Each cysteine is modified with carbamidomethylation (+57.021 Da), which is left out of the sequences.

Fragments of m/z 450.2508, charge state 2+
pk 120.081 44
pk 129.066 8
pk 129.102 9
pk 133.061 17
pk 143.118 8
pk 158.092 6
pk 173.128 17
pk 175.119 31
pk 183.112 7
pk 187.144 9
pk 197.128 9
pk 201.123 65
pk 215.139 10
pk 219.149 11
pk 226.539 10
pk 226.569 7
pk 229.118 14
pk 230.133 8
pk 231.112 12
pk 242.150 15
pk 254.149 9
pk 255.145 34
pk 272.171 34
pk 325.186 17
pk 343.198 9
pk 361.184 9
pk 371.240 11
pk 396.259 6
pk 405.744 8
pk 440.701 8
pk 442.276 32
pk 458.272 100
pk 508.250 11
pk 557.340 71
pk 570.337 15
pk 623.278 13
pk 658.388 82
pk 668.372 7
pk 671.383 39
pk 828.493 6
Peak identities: 175.12 y1 +R; 272.17 y2 +P; 442.28 y4 +GL; 570.34 y5 +Q; 671.38 y6 +T; 229.12 b2 +DI; 158.09 y1-NH3; 255.15 y2-NH3; 201.12 a2; 325.19 int ITQ-H2O; 343.20 int ITQ
Ranked matches:
  DITQGLPR (very high, 99%)
Mods: none
Calculated mass: 898.4872 Da
Bond coverage: 5 of 7
Protein: DNA-directed RNA polymerase subunit beta' (rpoC, H9UF08)
Position in protein: 1327-1334
Protein's organism: Fervidobacterium pennivorans
Precursor neutral mass: 898.487 Da
Specificity: one end was not made by the enzyme
Order not fixed by the main ion series: D1-I2, G5-L6

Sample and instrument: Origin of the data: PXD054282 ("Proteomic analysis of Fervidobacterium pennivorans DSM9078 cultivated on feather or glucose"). In terms of species, the sample is from Fervidobacterium pennivorans DSM 9078. Experimental condition: strain: DSM 9078; genome: CP003260. The protein sample was treated with trypsin for digestion. Run on Orbitrap Exploris 480.